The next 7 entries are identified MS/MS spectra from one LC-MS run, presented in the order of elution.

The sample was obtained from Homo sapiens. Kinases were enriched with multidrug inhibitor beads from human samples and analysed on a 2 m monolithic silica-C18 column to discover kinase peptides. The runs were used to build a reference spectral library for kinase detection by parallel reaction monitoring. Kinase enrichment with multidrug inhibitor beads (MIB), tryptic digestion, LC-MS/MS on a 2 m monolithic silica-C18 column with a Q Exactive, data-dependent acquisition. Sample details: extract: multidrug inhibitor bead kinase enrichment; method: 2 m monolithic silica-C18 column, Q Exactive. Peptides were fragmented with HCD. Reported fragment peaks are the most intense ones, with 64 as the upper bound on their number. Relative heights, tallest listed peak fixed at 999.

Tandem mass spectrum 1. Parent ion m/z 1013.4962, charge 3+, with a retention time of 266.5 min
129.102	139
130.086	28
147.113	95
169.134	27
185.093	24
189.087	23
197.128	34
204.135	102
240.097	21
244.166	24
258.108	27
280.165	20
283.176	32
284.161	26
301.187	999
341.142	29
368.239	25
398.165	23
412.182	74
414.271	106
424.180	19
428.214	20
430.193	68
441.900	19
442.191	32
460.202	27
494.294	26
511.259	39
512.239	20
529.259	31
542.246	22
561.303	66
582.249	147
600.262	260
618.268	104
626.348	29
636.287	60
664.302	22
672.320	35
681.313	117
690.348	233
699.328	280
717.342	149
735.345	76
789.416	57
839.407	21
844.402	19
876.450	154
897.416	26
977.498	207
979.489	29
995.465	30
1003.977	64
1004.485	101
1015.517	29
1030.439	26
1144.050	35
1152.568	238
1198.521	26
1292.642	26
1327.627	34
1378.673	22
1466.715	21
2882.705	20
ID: STSTTSAVPSLPVSEESSSNLTSVEM[+15.9949]LPGK
P(correct): 90%
Other candidates: none close
Mods: oxidation on M26
Calculated mass: 3037.4649 Da
Backbone bonds with an ion: 14 of 29
Identified fragments:
129.102	139	y1-H2O
130.086	28	y1-NH3
147.113	95	y1
169.134	27	int. VP-CO
185.093	24	int. PS
189.087	23	b2
197.128	34	int. VP
204.135	102	y2
240.097	21	n/a
244.166	24	n/a
258.108	27	b3-H2O
280.165	20	n/a
283.176	32	y3-H2O
284.161	26	y3-NH3
301.187	999	y3
341.142	29	n/a
368.239	25	n/a
398.165	23	n/a
412.182	74	n/a
414.271	106	y4
424.180	19	n/a
428.214	20	n/a
430.193	68	n/a
441.900	19	n/a
442.191	32	n/a
460.202	27	b5-H2O
494.294	26	int. PSLPV
511.259	39	n/a
512.239	20	n/a
529.259	31	n/a
542.246	22	int. PVSEE
561.303	66	y5
582.249	147	n/a
600.262	260	n/a
618.268	104	b7-H2O
626.348	29	y6-CH4SO
636.287	60	b7
664.302	22	n/a
672.320	35	n/a
681.313	117	n/a
690.348	233	y6
699.328	280	n/a
717.342	149	b8-H2O
735.345	76	b8
789.416	57	y7
839.407	21	n/a
844.402	19	n/a
876.450	154	y8
897.416	26	y17-NH3 2+
977.498	207	y9
979.489	29	n/a
995.465	30	y19-NH3 2+
1003.977	64	y19 2+
1004.485	101	y19 2+ isotope
1015.517	29	n/a
1030.439	26	n/a
1144.050	35	y22-NH3 2+
1152.568	238	y22 2+
1198.521	26	n/a
1292.642	26	n/a
1327.627	34	n/a
1378.673	22	y13
1466.715	21	n/a
2882.705	20	n/a

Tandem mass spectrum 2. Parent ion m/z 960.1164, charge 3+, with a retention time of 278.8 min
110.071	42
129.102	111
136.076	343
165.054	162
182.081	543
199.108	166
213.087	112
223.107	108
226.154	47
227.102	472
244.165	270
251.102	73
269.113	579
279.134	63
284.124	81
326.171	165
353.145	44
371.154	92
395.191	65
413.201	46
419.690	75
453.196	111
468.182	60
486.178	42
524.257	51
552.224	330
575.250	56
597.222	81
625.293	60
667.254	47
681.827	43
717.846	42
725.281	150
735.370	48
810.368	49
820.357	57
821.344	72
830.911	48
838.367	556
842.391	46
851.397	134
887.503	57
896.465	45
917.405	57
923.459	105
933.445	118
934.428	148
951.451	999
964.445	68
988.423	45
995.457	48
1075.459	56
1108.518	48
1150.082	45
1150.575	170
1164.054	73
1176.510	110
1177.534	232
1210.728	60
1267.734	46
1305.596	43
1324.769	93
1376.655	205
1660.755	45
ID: TDHNEQLIPEPEVSITSAHIDPDASY
P(correct): 99%
Other candidates: none close
Mods: none
Calculated mass: 2877.3305 Da
Backbone bonds with an ion: 15 of 25
Identified fragments:
110.071	42	Imm-H
129.102	111	n/a
136.076	343	Imm-Y
165.054	162	n/a
182.081	543	y1
199.108	166	int. PE-CO
213.087	112	int. DP
223.107	108	n/a
226.154	47	n/a
227.102	472	int. PE
244.165	270	n/a
251.102	73	y2-H2O
269.113	579	y2
279.134	63	n/a
284.124	81	int. PDA
326.171	165	int. PEV
353.145	44	n/a
371.154	92	int. PDAS
395.191	65	n/a
413.201	46	int. PEVS
419.690	75	b7 2+
453.196	111	int. PEPE
468.182	60	b4
486.178	42	n/a
524.257	51	n/a
552.224	330	y5
575.250	56	n/a
597.222	81	b5
625.293	60	n/a
667.254	47	y6
681.827	43	n/a
717.846	42	n/a
725.281	150	b6
735.370	48	n/a
810.368	49	a7
820.357	57	b7-H2O
821.344	72	b7-NH3
830.911	48	n/a
838.367	556	b7
842.391	46	y16-H2O 2+
851.397	134	y16 2+
887.503	57	n/a
896.465	45	n/a
917.405	57	y8
923.459	105	a8
933.445	118	b8-H2O
934.428	148	b8-NH3
951.451	999	b8
964.445	68	y18 2+
988.423	45	y9
995.457	48	n/a
1075.459	56	y10
1108.518	48	n/a
1150.082	45	n/a
1150.575	170	n/a
1164.054	73	b21 2+
1176.510	110	y11
1177.534	232	b10
1210.728	60	n/a
1267.734	46	n/a
1305.596	43	b24 2+
1324.769	93	n/a
1376.655	205	y13
1660.755	45	n/a

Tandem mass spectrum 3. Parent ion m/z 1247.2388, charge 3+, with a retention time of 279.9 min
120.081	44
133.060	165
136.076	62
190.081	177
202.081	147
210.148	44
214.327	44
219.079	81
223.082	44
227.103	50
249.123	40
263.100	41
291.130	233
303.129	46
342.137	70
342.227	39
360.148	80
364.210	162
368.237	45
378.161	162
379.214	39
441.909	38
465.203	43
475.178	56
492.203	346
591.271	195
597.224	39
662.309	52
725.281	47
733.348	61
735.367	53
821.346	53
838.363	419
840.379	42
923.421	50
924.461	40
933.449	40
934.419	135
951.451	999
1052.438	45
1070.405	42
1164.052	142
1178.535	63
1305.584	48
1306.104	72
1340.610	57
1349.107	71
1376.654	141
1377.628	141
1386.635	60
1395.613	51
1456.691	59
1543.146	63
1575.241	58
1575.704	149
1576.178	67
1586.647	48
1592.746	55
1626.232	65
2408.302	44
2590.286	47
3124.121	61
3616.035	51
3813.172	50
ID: TDHNEQLIPEPEVSITSAHIDPDASYM[+15.9949]AAVNSTGN
P(correct): 90%
Other candidates: none close
Mods: oxidation on M27
Calculated mass: 3738.6955 Da
Backbone bonds with an ion: 13 of 34
Identified fragments:
120.081	44	n/a
133.060	165	y1
136.076	62	Imm-Y
190.081	177	y2
202.081	147	int. NS
210.148	44	n/a
214.327	44	n/a
219.079	81	int. M[+15.9949]A
223.082	44	n/a
227.103	50	int. PE
249.123	40	n/a
263.100	41	n/a
291.130	233	y3
303.129	46	int. NST
342.137	70	n/a
342.227	39	n/a
360.148	80	y4-H2O
364.210	162	n/a
368.237	45	n/a
378.161	162	y4
379.214	39	n/a
441.909	38	n/a
465.203	43	n/a
475.178	56	y5-NH3
492.203	346	y5
591.271	195	y6
597.224	39	b5
662.309	52	y7
725.281	47	b6
733.348	61	y8
735.367	53	n/a
821.346	53	b7-NH3
838.363	419	b7
840.379	42	n/a
923.421	50	n/a
924.461	40	n/a
933.449	40	b8-H2O
934.419	135	b8-NH3
951.451	999	b8
1052.438	45	n/a
1070.405	42	n/a
1164.052	142	b21 2+
1178.535	63	n/a
1305.584	48	n/a
1306.104	72	n/a
1340.610	57	b25-NH3 2+
1349.107	71	n/a
1376.654	141	n/a
1377.628	141	n/a
1386.635	60	n/a
1395.613	51	n/a
1456.691	59	n/a
1543.146	63	n/a
1575.241	58	n/a
1575.704	149	n/a
1576.178	67	n/a
1586.647	48	n/a
1592.746	55	n/a
1626.232	65	n/a
2408.302	44	n/a
2590.286	47	n/a
3124.121	61	n/a
3616.035	51	n/a
3813.172	50	n/a

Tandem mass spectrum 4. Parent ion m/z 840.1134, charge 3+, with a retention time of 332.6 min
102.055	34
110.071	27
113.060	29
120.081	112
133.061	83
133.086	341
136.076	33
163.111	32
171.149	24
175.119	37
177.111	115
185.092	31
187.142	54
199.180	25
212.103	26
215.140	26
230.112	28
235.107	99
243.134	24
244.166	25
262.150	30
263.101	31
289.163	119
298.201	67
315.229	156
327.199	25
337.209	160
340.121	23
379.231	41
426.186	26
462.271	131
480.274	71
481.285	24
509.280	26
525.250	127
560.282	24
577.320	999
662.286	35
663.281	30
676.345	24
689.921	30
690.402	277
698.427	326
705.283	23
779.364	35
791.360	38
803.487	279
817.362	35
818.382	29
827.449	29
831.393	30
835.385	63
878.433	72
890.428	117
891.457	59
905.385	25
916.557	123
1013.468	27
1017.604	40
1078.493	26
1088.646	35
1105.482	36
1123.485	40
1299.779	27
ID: N[+0.9840]FTTQELSSNPPLATILIPPHAR
P(correct): 95%
Other candidates: none close
Mods: deamidation on N1
Calculated mass: 2517.3227 Da
Backbone bonds with an ion: 11 of 22
Identified fragments:
102.055	34	Imm-E
110.071	27	Imm-H
113.060	29	n/a
120.081	112	Imm-F
133.061	83	n/a
133.086	341	n/a
136.076	33	n/a
163.111	32	n/a
171.149	24	n/a
175.119	37	y1
177.111	115	n/a
185.092	31	n/a
187.142	54	int. TI-CO
199.180	25	n/a
212.103	26	int. NP
215.140	26	int. TI
230.112	28	int. TQ
235.107	99	a2
243.134	24	int. EL
244.166	25	n/a
262.150	30	n/a
263.101	31	b2
289.163	119	y5 2+
298.201	67	n/a
315.229	156	n/a
327.199	25	n/a
337.209	160	n/a
340.121	23	n/a
379.231	41	int. PPLA
426.186	26	n/a
462.271	131	n/a
480.274	71	y4
481.285	24	n/a
509.280	26	n/a
525.250	127	n/a
560.282	24	n/a
577.320	999	y5
662.286	35	n/a
663.281	30	n/a
676.345	24	n/a
689.921	30	y13-NH3 2+
690.402	277	y6
698.427	326	y13 2+
705.283	23	b6-NH3
779.364	35	n/a
791.360	38	n/a
803.487	279	y7
817.362	35	b7-H2O
818.382	29	n/a
827.449	29	n/a
831.393	30	n/a
835.385	63	b7
878.433	72	n/a
890.428	117	n/a
891.457	59	n/a
905.385	25	b8-NH3
916.557	123	y8
1013.468	27	n/a
1017.604	40	y9
1078.493	26	n/a
1088.646	35	y10
1105.482	36	b10-H2O
1123.485	40	b10
1299.779	27	n/a

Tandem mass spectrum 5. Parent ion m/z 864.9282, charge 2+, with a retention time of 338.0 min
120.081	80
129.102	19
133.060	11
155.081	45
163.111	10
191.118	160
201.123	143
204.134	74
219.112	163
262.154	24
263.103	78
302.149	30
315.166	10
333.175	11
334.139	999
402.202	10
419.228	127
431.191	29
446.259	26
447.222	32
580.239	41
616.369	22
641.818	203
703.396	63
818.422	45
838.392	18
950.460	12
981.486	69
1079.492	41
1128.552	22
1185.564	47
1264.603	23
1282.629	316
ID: AFDIPGFYDSGLLQ[+0.9840]GK
P(correct): 99%
Other candidates: none close
Mods: deamidation on Q14
Calculated mass: 1727.8407 Da
Backbone bonds with an ion: 11 of 15
Identified fragments:
120.081	80	Imm-F
129.102	19	y1-H2O
133.060	11	n/a
155.081	45	int. PG
163.111	10	n/a
191.118	160	a2
201.123	143	n/a
204.134	74	y2
219.112	163	b2
262.154	24	n/a
263.103	78	int. FD
302.149	30	int. PGF
315.166	10	y3-H2O
333.175	11	y3
334.139	999	b3
402.202	10	n/a
419.228	127	a4
431.191	29	n/a
446.259	26	y4
447.222	32	b4
580.239	41	int. PGFYD
616.369	22	y6
641.818	203	y12 2+
703.396	63	y7
818.422	45	y8
838.392	18	n/a
950.460	12	n/a
981.486	69	y9
1079.492	41	n/a
1128.552	22	y10
1185.564	47	n/a
1264.603	23	n/a
1282.629	316	y12

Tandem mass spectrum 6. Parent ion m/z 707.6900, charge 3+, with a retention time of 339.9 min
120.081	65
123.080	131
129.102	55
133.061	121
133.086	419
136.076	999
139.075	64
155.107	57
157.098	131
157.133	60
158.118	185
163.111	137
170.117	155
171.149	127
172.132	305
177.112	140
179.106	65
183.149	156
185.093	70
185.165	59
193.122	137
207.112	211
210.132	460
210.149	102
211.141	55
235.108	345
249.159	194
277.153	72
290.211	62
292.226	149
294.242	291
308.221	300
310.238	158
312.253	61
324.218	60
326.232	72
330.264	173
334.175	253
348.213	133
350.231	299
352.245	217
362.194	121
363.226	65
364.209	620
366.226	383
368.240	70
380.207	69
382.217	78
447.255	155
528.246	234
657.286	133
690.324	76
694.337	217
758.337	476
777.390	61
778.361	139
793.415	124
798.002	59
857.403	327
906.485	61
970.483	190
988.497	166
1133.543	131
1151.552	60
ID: YAVVSEEPIYIVTEYMSK
P(correct): 99%
Other candidates: none close
Mods: none
Calculated mass: 2120.0388 Da
Backbone bonds with an ion: 9 of 17
Identified fragments:
120.081	65	n/a
123.080	131	n/a
129.102	55	y1-H2O
133.061	121	n/a
133.086	419	n/a
136.076	999	Imm-Y
139.075	64	n/a
155.107	57	n/a
157.098	131	n/a
157.133	60	n/a
158.118	185	n/a
163.111	137	n/a
170.117	155	n/a
171.149	127	n/a
172.132	305	n/a
177.112	140	n/a
179.106	65	n/a
183.149	156	n/a
185.093	70	n/a
185.165	59	n/a
193.122	137	n/a
207.112	211	a2
210.132	460	n/a
210.149	102	n/a
211.141	55	n/a
235.108	345	b2
249.159	194	n/a
277.153	72	n/a
290.211	62	n/a
292.226	149	n/a
294.242	291	n/a
308.221	300	n/a
310.238	158	n/a
312.253	61	n/a
324.218	60	n/a
326.232	72	n/a
330.264	173	n/a
334.175	253	b3
348.213	133	n/a
350.231	299	n/a
352.245	217	n/a
362.194	121	n/a
363.226	65	n/a
364.209	620	n/a
366.226	383	n/a
368.240	70	n/a
380.207	69	n/a
382.217	78	n/a
447.255	155	n/a
528.246	234	y4
657.286	133	y5
690.324	76	n/a
694.337	217	n/a
758.337	476	y6
777.390	61	n/a
778.361	139	b7
793.415	124	n/a
798.002	59	n/a
857.403	327	y7
906.485	61	n/a
970.483	190	y8
988.497	166	b9
1133.543	131	y9
1151.552	60	b10

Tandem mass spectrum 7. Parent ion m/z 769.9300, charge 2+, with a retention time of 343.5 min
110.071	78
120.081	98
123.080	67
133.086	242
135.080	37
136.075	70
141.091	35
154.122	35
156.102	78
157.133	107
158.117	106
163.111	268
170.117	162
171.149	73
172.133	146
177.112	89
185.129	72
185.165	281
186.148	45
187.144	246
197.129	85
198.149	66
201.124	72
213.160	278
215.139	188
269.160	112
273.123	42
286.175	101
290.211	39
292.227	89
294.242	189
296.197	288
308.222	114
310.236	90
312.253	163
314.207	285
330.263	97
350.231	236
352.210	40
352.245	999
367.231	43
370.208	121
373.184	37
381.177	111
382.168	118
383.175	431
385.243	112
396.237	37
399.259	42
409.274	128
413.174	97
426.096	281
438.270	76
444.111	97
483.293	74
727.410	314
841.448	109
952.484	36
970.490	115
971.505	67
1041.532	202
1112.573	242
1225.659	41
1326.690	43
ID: VLTLAAENPFLTHL
P(correct): 99%
Other candidates: none close
Mods: none
Calculated mass: 1537.8504 Da
Backbone bonds with an ion: 10 of 13
Identified fragments:
110.071	78	Imm-H
120.081	98	Imm-F
123.080	67	n/a
133.086	242	n/a
135.080	37	n/a
136.075	70	n/a
141.091	35	n/a
154.122	35	n/a
156.102	78	n/a
157.133	107	n/a
158.117	106	n/a
163.111	268	n/a
170.117	162	n/a
171.149	73	n/a
172.133	146	n/a
177.112	89	n/a
185.129	72	n/a
185.165	281	a2
186.148	45	n/a
187.144	246	n/a
197.129	85	n/a
198.149	66	n/a
201.124	72	n/a
213.160	278	b2
215.139	188	n/a
269.160	112	y2
273.123	42	n/a
286.175	101	int. TLA
290.211	39	n/a
292.227	89	n/a
294.242	189	n/a
296.197	288	b3-H2O
308.222	114	n/a
310.236	90	n/a
312.253	163	n/a
314.207	285	b3
330.263	97	n/a
350.231	236	n/a
352.210	40	n/a
352.245	999	n/a
367.231	43	n/a
370.208	121	y3
373.184	37	n/a
381.177	111	n/a
382.168	118	n/a
383.175	431	n/a
385.243	112	n/a
396.237	37	n/a
399.259	42	int. LTLA
409.274	128	b4-H2O
413.174	97	n/a
426.096	281	n/a
438.270	76	n/a
444.111	97	n/a
483.293	74	y4
727.410	314	y6
841.448	109	y7
952.484	36	y8-H2O
970.490	115	y8
971.505	67	n/a
1041.532	202	y9
1112.573	242	y10
1225.659	41	y11
1326.690	43	y12